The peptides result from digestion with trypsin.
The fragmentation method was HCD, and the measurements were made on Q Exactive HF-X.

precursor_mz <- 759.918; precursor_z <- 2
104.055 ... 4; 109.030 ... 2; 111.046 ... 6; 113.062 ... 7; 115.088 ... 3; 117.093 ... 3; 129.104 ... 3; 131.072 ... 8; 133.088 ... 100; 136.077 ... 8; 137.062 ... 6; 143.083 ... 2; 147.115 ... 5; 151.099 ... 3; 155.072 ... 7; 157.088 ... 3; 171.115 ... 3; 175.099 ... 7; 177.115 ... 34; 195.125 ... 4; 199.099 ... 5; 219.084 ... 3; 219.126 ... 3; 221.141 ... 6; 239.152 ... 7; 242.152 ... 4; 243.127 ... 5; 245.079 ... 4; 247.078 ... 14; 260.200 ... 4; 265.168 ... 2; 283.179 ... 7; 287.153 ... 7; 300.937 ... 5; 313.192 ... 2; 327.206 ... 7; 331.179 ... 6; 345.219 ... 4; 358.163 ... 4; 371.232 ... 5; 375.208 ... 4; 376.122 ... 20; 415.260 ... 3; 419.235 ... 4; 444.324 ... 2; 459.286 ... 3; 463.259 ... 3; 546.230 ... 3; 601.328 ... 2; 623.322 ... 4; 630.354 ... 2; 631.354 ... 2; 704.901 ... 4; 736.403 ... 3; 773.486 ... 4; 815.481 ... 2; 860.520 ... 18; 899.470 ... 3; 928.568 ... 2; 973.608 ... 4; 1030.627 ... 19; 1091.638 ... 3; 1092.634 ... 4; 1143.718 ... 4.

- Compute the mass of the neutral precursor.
  It comes to 1517.821 Da, via (m/z − 1.00728) × 2.

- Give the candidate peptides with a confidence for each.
  MDELGISSLEALIK
Posterior probability: 99%
Could also be: nothing close

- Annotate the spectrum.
  y1 147.115
y2 260.200
y4 444.324
y7 773.486
y8 860.520
y9 973.608
y10 1030.627
y11 1143.718
b2 247.078
b3 376.122
b5 546.230
y1-H2O 129.104
a2 219.084
int DEL 358.163
int LGIS 371.232
M immonium 104.055
Probable co-eluting peptide: GLAALYLAIGLDPTK (2+), giving b2 171.115, b3 242.152, b4 313.192, y3 345.219, y6 630.354